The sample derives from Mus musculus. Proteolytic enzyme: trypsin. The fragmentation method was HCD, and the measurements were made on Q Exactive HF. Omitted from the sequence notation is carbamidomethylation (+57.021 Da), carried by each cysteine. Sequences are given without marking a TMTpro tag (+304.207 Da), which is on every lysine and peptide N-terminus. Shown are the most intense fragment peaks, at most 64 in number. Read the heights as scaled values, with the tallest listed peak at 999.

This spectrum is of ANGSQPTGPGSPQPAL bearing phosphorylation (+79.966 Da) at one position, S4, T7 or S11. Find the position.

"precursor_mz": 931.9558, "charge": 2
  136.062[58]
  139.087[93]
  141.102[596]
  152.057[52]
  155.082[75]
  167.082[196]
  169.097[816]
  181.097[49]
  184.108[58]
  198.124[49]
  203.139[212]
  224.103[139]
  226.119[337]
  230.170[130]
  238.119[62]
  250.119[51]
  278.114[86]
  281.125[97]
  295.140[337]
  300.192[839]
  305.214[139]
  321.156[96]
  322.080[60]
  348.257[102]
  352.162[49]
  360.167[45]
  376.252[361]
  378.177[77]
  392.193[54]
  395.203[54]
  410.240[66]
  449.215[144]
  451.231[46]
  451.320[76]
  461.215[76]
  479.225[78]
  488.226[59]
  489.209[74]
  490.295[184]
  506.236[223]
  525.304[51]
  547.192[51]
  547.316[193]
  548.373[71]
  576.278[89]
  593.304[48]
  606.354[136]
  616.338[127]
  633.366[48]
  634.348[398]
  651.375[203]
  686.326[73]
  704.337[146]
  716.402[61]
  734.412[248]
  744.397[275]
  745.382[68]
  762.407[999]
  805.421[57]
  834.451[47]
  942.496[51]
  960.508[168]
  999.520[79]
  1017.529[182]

S11 bears the modification, and the peptide is ANGSQPTGPGS(+79.97)PQPAL. With the modification on S11 there is a fit to b7 at 960.508 and b8 at 1017.529; with it on T7 there is not. Localization to S11 is in line with b4 at 634.348, b5 at 762.407 and b8 at 1017.529; localization to S4 is not.

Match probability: 99%
Annotation: 203.139: y2; 300.192: y3; 525.304: y5; 376.252: b1; 490.295: b2; 547.316: b3; 634.348: b4; 762.407: b5; 960.508: b7; 1017.529: b8; 410.240: y4-H2O; 805.421: y9-H3PO4; 616.338: b4-H2O; 744.397: b5-H2O; 745.382: b5-NH3; 942.496: b7-H2O; 999.520: b8-H2O; 348.257: a1; 606.354: a4; 734.412: a5; 141.102: int PA-CO; 155.082: int GP; 169.097: int PA; 198.124: int QP-CO; 226.119: int QP; 322.080: int PGS(+79.97); 547.192: int PGS(+79.97)PQ; 305.214: tag ion